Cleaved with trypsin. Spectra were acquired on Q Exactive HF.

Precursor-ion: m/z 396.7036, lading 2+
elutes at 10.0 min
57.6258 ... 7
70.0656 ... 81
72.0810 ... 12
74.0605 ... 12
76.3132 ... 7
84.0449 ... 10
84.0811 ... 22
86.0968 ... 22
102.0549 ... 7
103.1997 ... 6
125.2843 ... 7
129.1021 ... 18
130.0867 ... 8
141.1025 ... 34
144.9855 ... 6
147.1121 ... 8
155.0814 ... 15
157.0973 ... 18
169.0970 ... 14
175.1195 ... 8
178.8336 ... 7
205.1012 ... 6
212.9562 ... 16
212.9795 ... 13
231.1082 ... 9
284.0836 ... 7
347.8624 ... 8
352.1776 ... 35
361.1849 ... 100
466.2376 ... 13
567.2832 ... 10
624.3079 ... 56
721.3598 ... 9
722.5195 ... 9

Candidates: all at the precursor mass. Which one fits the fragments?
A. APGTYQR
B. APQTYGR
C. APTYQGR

A. Count the b and y ions that match: 7 for A, 5 for B and 5 for C.

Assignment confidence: near certain
Peaks accounted for:
70.0656,P immonium
74.0605,T immonium
84.0449,Q-NH3 immonium
141.1025,a2
155.0814,internal PG
169.0970,b2
175.1195,y1
352.1776,y6-H2O++
361.1849,y6++
466.2376,y3
567.2832,y4
624.3079,y5
721.3598,y6